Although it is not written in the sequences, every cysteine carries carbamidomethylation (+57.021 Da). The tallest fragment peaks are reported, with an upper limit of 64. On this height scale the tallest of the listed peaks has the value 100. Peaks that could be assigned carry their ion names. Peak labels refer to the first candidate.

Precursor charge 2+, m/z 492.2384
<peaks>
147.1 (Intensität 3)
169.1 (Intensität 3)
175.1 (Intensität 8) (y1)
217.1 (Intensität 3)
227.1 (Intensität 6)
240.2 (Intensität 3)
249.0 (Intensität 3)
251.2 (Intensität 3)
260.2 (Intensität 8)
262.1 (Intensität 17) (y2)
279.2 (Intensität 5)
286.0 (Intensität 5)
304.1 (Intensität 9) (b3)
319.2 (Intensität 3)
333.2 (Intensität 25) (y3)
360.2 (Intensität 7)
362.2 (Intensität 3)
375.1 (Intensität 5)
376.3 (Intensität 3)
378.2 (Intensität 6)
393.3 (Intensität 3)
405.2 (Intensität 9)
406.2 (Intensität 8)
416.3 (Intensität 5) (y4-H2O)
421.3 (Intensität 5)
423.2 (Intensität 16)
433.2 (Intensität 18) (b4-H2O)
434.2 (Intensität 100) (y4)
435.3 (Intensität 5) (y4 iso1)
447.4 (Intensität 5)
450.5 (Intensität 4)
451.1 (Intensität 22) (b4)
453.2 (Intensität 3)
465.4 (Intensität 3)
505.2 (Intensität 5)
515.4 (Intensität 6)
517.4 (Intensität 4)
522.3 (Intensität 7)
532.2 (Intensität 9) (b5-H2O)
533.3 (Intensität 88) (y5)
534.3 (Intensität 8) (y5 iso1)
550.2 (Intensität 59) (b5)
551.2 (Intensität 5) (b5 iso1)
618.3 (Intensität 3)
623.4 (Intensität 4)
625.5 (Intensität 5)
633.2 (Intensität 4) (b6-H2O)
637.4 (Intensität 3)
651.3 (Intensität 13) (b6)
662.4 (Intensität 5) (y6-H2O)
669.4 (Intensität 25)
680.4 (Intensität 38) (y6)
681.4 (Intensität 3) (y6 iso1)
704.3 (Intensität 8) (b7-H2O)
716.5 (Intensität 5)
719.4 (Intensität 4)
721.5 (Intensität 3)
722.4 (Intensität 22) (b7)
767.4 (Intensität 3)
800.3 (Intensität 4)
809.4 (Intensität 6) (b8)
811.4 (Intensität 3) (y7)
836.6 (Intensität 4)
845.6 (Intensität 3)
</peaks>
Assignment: GDMFVTASR
Confidence: 0.99
Modified residues: none
Formula: C41H66N12O14S
Theoretical neutral mass: 982.4542 Da
Precursor mass error: +8.2 ppm
Share of listed intensity explained: 70%
Cleavages seen: 7 of 8
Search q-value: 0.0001
Order not shown by the fragments: G1-D2

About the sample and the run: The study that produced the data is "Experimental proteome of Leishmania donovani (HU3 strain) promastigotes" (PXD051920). The sample is from Leishmania donovani. Experimental condition: strain: HU3; material: promastigote cells; time: mid-logarithmic growth phase; medium: RPMI with 10% fetal bovine serum and hemin. Peptides were generated by digestion with trypsin. Spectrometer: LTQ Orbitrap Velos. The fragment scans are low resolution (about ±0.5 m/z).